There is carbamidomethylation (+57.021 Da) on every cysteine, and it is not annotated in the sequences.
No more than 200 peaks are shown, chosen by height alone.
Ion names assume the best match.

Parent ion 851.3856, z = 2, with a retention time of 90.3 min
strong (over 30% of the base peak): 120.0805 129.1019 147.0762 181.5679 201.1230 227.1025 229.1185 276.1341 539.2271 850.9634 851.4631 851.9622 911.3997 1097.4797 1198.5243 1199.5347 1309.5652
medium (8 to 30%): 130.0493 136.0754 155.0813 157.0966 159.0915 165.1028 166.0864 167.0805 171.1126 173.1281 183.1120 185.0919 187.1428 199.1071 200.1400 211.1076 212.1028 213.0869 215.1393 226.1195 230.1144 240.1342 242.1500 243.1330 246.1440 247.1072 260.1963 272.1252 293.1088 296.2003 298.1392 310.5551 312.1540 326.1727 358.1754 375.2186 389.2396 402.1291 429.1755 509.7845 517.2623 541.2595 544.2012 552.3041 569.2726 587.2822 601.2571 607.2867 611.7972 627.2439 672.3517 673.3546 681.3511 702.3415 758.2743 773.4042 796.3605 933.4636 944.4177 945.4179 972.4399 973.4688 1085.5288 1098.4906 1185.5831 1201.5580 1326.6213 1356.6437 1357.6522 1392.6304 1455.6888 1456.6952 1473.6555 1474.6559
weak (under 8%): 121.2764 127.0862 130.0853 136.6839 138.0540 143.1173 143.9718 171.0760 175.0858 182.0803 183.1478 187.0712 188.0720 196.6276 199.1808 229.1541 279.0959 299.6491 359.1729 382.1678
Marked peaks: {"120.08": "immonium F", "136.08": "immonium Y", "159.09": "immonium W", "201.12": "a2", "211.11": "b2-H2O", "229.12": "b2", "260.20": "y2", "358.18": "b3-H2O", "389.24": "y3", "552.30": "y4", "587.28": "b5-H2O", "681.35": "y5", "911.40": "y7", "1097.48": "y8", "1098.49": "y8 isotope", "1198.52": "y9", "1199.53": "y9 isotope", "1309.57": "y10-NH3", "1473.66": "y11", "1474.66": "y11 isotope"}
Proposed peptide: EVFQTWDDEYEKL 99%
Theoretical neutral mass: 1700.7570 Da
Bond coverage: 8 of 12
From protein: Cytoplasmic dynein 1 heavy chain 1 (DYNC1H1, Q14204)
Residues: 418-430
Organism: Homo sapiens
Precursor neutral mass: 1700.757 Da
Order not shown by the fragments: E1-V2, F3-Q4, K12-L13

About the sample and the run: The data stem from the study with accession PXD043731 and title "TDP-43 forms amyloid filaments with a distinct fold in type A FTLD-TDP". Species of origin: Homo sapiens. The protein sample was treated with chymotrypsin for digestion. The measurements used Orbitrap Eclipse as the mass spectrometer and HCD for fragmentation.